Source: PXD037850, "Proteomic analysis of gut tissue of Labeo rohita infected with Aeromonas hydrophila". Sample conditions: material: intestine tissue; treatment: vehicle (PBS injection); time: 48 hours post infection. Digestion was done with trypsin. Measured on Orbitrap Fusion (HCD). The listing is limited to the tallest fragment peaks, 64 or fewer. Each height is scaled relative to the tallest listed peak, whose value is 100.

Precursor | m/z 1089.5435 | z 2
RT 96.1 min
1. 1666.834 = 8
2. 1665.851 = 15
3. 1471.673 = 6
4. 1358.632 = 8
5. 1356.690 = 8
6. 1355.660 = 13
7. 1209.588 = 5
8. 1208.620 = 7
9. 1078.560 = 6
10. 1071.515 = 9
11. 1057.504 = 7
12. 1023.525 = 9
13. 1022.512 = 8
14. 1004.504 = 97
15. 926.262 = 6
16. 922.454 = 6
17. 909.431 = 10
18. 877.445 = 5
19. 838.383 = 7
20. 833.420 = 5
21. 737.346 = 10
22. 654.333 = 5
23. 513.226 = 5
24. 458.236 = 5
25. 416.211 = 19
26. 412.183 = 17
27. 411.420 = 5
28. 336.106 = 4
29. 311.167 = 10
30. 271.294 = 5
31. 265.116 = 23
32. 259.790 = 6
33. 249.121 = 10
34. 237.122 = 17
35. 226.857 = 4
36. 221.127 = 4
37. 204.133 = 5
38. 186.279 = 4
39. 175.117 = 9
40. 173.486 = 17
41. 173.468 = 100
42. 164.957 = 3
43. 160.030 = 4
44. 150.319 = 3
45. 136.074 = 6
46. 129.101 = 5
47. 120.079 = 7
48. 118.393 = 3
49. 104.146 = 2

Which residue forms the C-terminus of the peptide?
Lysine, symbol K.

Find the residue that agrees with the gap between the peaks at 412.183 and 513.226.
Gap of 101.043 observed, consistent with residue mass 101.048 for threonine (T).

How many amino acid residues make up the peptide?
21 residues.

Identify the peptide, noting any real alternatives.
TYFTPGGVFSVLATGTYPDGK, probability 99%

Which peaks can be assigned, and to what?
120.079	imm. F
129.101	y1-18
136.074	imm. Y
204.133	y2
221.127	internal FT-28
237.122	a2
249.121	internal FT
265.116	b2
311.167	internal PGGV
412.183	b3
416.211	y4
458.236	internal PGGVF
513.226	b4
737.346	y7
833.420	y17^2+
838.383	y8
909.431	y9
1004.504	y10-18
1022.512	y10
1057.504	b10
1208.620	y12
1355.660	y13
1665.851	y17

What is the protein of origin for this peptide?
Complement C4-like protein (ROHU_026056, A0A498MG16), residues 349 to 369.

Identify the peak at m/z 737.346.
Assignment for m/z 737.346: y7, i.e. the last 7 residues (GTYPDGK), charge 1+.

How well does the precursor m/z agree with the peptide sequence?
The deviation from the calculated m/z of 1089.5413 is +2.0 ppm.